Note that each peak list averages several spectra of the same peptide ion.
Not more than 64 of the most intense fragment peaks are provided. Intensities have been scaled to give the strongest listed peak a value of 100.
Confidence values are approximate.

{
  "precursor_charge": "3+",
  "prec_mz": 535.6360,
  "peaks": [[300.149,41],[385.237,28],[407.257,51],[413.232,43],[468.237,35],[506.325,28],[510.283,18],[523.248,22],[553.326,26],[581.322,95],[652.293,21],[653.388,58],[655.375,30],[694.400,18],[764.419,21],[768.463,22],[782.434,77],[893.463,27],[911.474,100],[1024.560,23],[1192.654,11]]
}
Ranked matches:
* IGEIPAIEEFVFLK, probability 99%
Elemental formula: C78H121N15O21; Theoretical neutral mass: 1603.8861 Da; Matched intensity: 86%; Residues whose order the peaks leave open: I1-E3, F12-K14
Explained peaks:
300.15 b3
385.24 a4
407.26 y3
413.23 b4
506.33 y4
510.28 b5
523.25 internal EFVF
553.33 a6
581.32 b6
653.39 y5
694.40 b7
764.42 y6-H2O
782.43 y6
893.46 y7-H2O
911.47 y7
1024.56 y8
1192.65 y10

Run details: Sampled organism(s): Zea mays. Fragmentation was carried out by CID.